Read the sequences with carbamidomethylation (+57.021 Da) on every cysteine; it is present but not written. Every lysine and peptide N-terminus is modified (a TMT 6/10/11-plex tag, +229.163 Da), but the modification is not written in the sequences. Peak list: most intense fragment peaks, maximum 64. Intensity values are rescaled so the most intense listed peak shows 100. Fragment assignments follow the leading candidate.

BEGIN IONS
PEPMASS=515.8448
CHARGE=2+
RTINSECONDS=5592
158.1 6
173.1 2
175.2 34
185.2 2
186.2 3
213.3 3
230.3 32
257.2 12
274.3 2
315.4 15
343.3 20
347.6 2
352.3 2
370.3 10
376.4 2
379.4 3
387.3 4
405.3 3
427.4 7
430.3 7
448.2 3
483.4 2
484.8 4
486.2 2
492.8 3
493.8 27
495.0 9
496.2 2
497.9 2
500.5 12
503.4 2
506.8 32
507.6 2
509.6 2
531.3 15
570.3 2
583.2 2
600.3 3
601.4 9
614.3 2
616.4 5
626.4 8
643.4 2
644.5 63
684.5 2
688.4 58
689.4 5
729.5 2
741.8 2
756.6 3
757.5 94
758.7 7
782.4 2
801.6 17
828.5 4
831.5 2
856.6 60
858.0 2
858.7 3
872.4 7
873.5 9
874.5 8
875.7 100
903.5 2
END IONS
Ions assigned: 175.2 (y1 +R); 274.3 (y2 +V); 387.3 (y3 +L); 500.5 (y4 +I); 601.4 (y5 +T); 688.4 (y6 +S); 343.3 (b1 +I); 430.3 (b2 +S); 531.3 (b3 +T); 644.5 (b4 +I); 757.5 (b5 +L); 856.6 (b6 +V); 158.1 (y1-NH3); 257.2 (y2-NH3); 370.3 (y3-NH3); 483.4 (y4-NH3); 626.4 (b4-H2O); 315.4 (a1); 503.4 (a3); 506.8 (precursor-H2O²⁺); 689.4 (y6 13C); 758.7 (b5 13C)
Proposed peptide: ISTILVR - fairly confident
PTMs: only the fixed ones | Molecular formula: C44[13C]4H88N11[15N]O12 | Mass error: +0.1 ppm | Explained intensity: 62% | Backbone bonds with an ion: 6 of 6 | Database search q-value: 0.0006 | Observed mass: 1029.675 Da | Residues whose order the peaks leave open: none

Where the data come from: The sample analysed here came from Paratrimastix pyriformis. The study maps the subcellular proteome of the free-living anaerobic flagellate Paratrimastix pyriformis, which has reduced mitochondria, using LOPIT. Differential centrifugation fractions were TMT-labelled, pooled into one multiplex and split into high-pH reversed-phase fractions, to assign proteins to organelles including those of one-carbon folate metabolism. Conditions of this sample: material: cells; tmt channels: differential centrifugation subcellular fractions (LOPIT). Proteolytic enzyme: trypsin. Data were collected with CID fragmentation on Orbitrap Fusion. Fragment masses are of low resolution, good to about 0.5 m/z.